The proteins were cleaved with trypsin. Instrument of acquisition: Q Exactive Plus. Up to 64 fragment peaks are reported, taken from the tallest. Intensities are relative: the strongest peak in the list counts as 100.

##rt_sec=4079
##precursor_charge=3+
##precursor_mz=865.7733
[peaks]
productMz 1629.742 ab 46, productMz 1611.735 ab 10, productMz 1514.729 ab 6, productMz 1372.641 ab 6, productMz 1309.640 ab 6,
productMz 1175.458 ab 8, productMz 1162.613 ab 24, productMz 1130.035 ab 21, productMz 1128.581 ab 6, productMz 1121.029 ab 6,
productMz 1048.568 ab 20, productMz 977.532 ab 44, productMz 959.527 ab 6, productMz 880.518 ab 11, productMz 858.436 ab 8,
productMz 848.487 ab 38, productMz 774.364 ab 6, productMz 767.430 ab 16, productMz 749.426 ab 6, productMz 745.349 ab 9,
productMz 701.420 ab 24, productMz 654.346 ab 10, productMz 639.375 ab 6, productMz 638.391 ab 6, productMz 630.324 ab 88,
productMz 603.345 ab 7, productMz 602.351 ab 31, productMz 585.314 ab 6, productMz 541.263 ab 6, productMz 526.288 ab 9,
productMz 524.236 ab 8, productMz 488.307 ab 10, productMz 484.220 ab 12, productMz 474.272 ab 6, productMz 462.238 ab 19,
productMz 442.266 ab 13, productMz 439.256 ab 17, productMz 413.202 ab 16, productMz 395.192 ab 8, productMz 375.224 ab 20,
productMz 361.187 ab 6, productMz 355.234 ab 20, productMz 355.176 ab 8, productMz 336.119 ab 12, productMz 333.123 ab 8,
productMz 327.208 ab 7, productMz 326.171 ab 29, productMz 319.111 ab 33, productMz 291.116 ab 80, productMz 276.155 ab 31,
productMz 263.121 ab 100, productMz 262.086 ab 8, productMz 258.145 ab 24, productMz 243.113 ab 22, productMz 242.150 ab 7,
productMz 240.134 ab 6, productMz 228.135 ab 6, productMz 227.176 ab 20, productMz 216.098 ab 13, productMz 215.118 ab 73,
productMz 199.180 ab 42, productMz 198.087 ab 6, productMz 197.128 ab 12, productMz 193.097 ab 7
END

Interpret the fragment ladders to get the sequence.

Precursor (3+) at m/z 865.7733: neutral mass 2594.298 Da.

y series, read from the C-terminus, beginning at water plus a proton (19.018):
y2 276.155: +257.137 = possibly E + K, or R + T
y3 375.224: +99.069 = V
y4 488.307: +113.083 = L/I
y5 602.351: +114.044 = N
y6 701.420: +99.069 = V
y7 848.487: +147.067 = F
y8 977.532: +129.045 = E
y9 1048.568: +71.036 = A
y10 1162.613: +114.045 = N
y11 1309.640: +147.027 = M(+15.99)
From the last y ion up to MH+: 1285.67 = a stretch of undetermined residues

b ladder (N-terminus first), start = proton (1.007):
b2 227.176: +226.169 = maybe L/I + L/I
b3 355.234: +128.058 = Q
b4 442.266: +87.032 = S
b6 638.391: +196.125 = possibly P + V
b7 767.430: +129.039 = E
b8 880.518: +113.088 = L/I

Given the precursor mass, the b ion at 880.518 and the y ion at 1309.640 break bonds that are 406.15 apart: a stretch of undetermined residues

What the steps support is (226.169 Da)QS(196.125 Da)EL(406.15 Da)M[+15.9949]NAEFVNLV(257.137 Da); they leave the rest open. L stands for leucine or isoleucine, which have the same mass.

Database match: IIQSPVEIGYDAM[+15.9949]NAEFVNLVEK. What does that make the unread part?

II weighs 226.168, for the gap of 226.169.
PV weighs 196.121, for the gap of 196.125.
GYDA weighs 406.149, for the gap of 406.15.
EK weighs 257.138, for the gap of 257.137.
Total: 2594.294 Da calculated, 2594.298 Da from the precursor.

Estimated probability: 0.99
Fragment ions:
y2: 276.155
y3: 375.224
y4: 488.307
y5: 602.351
y6: 701.420
y7: 848.487
y8: 977.532
y9: 1048.568
y10: 1162.613
y11: 1309.640
b2: 227.176
b3: 355.234
b4: 442.266
b6: 638.391
b7: 767.430
b8: 880.518
y2-18: 258.145
y8-18: 959.527
b7-18: 749.426
a2: 199.180
int(PVE): 326.171
int(AM[+15.9949]N): 333.123
int(GYD): 336.119
int(FVN): 361.187
int(SPVE): 413.202
int(PVEI): 439.256
int(FVNL): 474.272